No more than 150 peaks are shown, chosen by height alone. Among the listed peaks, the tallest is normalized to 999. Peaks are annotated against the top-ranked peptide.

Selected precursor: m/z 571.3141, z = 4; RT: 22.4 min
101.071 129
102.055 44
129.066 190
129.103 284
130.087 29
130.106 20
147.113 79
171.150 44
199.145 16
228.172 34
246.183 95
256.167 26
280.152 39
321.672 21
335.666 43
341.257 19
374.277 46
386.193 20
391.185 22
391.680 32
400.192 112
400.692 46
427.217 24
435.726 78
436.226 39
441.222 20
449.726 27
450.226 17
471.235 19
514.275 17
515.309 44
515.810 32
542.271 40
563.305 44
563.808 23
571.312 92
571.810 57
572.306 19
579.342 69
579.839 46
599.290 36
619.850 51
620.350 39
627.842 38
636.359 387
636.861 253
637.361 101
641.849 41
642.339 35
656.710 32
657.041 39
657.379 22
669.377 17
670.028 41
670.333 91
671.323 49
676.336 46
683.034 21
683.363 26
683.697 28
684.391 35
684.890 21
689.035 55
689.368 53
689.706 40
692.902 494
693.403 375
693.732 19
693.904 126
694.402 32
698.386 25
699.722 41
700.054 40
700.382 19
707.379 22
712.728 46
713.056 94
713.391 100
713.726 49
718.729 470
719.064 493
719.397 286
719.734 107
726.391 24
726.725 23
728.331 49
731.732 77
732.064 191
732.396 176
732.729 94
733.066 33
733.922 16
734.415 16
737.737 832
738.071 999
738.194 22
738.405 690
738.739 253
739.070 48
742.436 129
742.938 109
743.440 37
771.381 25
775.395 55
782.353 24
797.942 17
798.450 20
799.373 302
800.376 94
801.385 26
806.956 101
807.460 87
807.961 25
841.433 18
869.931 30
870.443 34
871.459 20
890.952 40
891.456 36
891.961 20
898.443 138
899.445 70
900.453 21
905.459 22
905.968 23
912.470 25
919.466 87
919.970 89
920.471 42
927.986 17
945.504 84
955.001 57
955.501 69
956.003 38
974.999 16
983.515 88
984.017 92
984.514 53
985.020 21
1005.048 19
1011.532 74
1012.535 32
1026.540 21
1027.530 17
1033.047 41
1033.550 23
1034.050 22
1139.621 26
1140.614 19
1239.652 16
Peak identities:
| m/z | ion |
|---|---|
| 738.07 | y20+++ isotope |
| 737.74 | y20+++ |
| 738.41 | y20+++ 2nd isotope |
| 692.90 | y12++ |
| 719.06 | y19+++ isotope |
| 718.73 | y19+++ |
| 636.36 | y11++ |
| 693.40 | y12++ isotope |
| 799.37 | b8 |
| 719.40 | y19+++ 2nd isotope |
| 129.10 | y1-H2O |
| 738.74 | y20+++ 3rd isotope |
| 636.86 | y11++ isotope |
| 129.07 | b2 |
| 898.44 | b9 |
| 101.07 | a2 |
| 742.44 | y13++ |
| 693.90 | y12++ 2nd isotope |
| 400.19 | b8++ |
| 742.94 | y13++ isotope |
| 719.73 | y19+++ 3rd isotope |
| 637.36 | y11++ 2nd isotope |
| 806.96 | y14++ |
| 246.18 | y2 |
| 800.38 | b8 isotope |
| 571.31 | precursor++++ |
| 670.33 | b7 |
| 807.46 | y14++ isotope |
| 147.11 | y1 |
| 1011.53 | b10 |
| 899.45 | b9 isotope |
| 579.34 | y10++ |
| 579.84 | y10++ isotope |
| 374.28 | y3 |
| 400.69 | b8++ isotope |
| 515.31 | y9++ |
| 102.06 | E immonium |
| 335.67 | b7++ |
| 699.72 | y18+++ |
| 542.27 | b6 |
| 700.05 | y18+++ isotope |
| 657.04 | y17+++ isotope |
| 627.84 | y11-NH3++ |
| 743.44 | y13++ 2nd isotope |
| 642.34 | a7 |
| 684.39 | y12-NH3++ |
| 228.17 | y2-H2O |
| 870.44 | a9 |
| 1012.54 | b10 isotope |
| 515.81 | y9++ isotope |
| 694.40 | y12++ 3rd isotope |
| 391.68 | b8-NH3++ |
| 656.71 | y17+++ |
| 869.93 | b16++ |
| 130.09 | y1-NH3 |
| 449.73 | b9++ |
| 801.39 | b8 2nd isotope |
| 807.96 | y14++ 2nd isotope |
| 771.38 | a8 |
| 782.35 | b8-NH3 |
| 905.97 | b17++ isotope |
| 391.19 | b8-H2O++ |
| 657.38 | y17+++ 2nd isotope |
| 905.46 | b17++ |
| 900.45 | b9 2nd isotope |
| 684.89 | y12-NH3++ isotope |
| 130.11 | y1-H2O isotope |
| 798.45 | y14-NH3++ |
| 471.24 | b5 |
| 700.38 | y18+++ 2nd isotope |
| 450.23 | b9++ isotope |
| 514.28 | a6 |
| 733.92 | y13-NH3++ |
Peptide: AGGERAQEVLNQAREEAVKVK
Probability: 99%
Formula: C95H164N32O33
Explained intensity: 74%
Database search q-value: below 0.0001
Source protein: ATP synthase subunit b (atpF, A0A8S0X330)
Location: 84-104
Taxon: Acididesulfobacillus acetoxydans
Measured neutral mass: 2281.227 Da

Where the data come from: Derived from Acididesulfobacillus acetoxydans. Sample conditions: strain: DSM 29876; material: cells; medium: anoxic basal medium with glycerol and yeast extract; time: mid-exponential phase; treatment: sulfate as electron acceptor (20 mM sulfate). Cleaved with trypsin. Measured on Orbitrap Exploris 480 (HCD).